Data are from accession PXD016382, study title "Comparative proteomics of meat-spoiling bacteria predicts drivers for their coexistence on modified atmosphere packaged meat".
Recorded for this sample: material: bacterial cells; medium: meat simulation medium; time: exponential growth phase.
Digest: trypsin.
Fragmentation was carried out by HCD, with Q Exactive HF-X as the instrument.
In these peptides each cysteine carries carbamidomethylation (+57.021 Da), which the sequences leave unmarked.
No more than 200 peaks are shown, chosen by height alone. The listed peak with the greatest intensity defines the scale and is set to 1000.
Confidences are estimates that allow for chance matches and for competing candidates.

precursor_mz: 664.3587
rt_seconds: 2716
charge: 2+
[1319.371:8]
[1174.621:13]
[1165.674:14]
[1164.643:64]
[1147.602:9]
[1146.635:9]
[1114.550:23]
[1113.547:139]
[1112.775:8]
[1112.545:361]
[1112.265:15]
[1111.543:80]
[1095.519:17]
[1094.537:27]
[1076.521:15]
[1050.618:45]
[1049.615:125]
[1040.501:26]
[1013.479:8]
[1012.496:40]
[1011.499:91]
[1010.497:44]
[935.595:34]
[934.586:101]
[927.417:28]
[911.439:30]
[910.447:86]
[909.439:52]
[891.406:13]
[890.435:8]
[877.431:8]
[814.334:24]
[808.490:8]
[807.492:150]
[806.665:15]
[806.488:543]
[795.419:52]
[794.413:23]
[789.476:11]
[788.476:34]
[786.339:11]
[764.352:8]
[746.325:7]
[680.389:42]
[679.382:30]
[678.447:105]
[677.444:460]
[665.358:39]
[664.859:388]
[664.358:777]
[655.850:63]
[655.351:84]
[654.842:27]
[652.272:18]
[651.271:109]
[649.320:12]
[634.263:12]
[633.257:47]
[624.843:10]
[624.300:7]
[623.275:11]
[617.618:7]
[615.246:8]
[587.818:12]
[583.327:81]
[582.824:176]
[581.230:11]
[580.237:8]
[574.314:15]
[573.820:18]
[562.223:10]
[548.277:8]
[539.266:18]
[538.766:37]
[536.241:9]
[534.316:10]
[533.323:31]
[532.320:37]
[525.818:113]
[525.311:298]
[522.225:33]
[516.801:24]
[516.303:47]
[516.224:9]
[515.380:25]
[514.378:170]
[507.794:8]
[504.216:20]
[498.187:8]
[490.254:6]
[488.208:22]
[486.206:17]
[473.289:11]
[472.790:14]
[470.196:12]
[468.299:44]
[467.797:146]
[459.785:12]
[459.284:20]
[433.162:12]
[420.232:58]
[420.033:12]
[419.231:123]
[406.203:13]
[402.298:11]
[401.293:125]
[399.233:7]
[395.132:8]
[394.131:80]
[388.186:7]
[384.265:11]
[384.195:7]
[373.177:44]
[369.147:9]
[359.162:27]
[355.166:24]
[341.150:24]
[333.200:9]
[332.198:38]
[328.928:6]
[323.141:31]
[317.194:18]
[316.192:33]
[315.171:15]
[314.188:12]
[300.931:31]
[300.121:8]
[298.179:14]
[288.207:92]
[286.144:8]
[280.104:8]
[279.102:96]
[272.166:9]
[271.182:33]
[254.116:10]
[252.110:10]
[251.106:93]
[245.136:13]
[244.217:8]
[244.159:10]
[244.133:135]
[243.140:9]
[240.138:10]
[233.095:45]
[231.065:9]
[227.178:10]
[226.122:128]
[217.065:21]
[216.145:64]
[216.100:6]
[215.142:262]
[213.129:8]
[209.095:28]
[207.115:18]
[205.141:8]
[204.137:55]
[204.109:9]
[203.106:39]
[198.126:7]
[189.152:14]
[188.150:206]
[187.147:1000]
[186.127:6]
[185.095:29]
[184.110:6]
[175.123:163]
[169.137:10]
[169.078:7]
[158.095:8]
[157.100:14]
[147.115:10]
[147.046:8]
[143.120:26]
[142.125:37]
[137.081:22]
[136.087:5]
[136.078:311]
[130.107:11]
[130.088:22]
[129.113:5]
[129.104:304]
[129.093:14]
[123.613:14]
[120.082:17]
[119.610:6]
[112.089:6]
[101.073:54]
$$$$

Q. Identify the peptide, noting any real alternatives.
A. YDDKEYLILR
Assignment confidence: 99%

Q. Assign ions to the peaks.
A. 112.089 = Imm-R-NH3; 136.078 = Imm-Y; 137.081 = Imm-Y iso1; 158.095 = y1-NH3; 175.123 = y1; 227.178 = internal LI; 231.065 = internal DD; 244.133 = internal DK; 245.136 = internal DK iso1; 251.106 = a2; 252.110 = a2 iso1; 271.182 = y2-NH3; 279.102 = b2; 280.104 = b2 iso1; 288.207 = y2; 355.166 = internal DKE-H2O; 359.162 = internal DDK; 373.177 = internal DKE; 384.265 = y3-NH3; 394.131 = b3; 395.132 = b3 iso1; 401.293 = y3; 402.298 = y3 iso1; 406.203 = internal EYL; 459.284 = y7-NH3++; 459.785 = y7-NH3++ iso1; 467.797 = y7++; 468.299 = y7++ iso1; 488.208 = internal DDKE; 504.216 = b4-H2O; 514.378 = y4; 515.380 = y4 iso1; 516.303 = y8-H2O++; 516.801 = y8-H2O++ iso1; 522.225 = b4; 525.311 = y8++; 536.241 = internal DKEY; 573.820 = y9-H2O++; 574.314 = y9-NH3++; 582.824 = y9++; 583.327 = y9++ iso1; 623.275 = a5; 633.257 = b5-H2O; 634.263 = b5-H2O iso1; 651.271 = b5; 652.272 = b5 iso1; 655.351 = precursor-H2O++; 655.850 = precursor-H2O++ iso1; 664.358 = precursor++; 664.859 = precursor++ iso1; 665.358 = precursor++ iso2; 677.444 = y5; 678.447 = y5 iso1; 786.339 = a6; 788.476 = y6-H2O; 789.476 = y6-H2O iso1; 806.488 = y6; 807.492 = y6 iso1; 808.490 = y6 iso2; 814.334 = b6; 927.417 = b7; 934.586 = y7; 935.595 = y7 iso1; 1040.501 = b8; 1049.615 = y8; 1050.618 = y8 iso1; 1146.635 = y9-H2O; 1164.643 = y9
Probably co-isolated: TITTDDFLSQGK (2+), giving 147.115 = y1; 204.137 = y2; 215.142 = b2; 316.192 = b3; 332.198 = y3; 419.231 = y4; 532.320 = y5; 679.382 = y6; 794.413 = y7; 909.439 = y8; 1010.497 = y9; 1111.543 = y10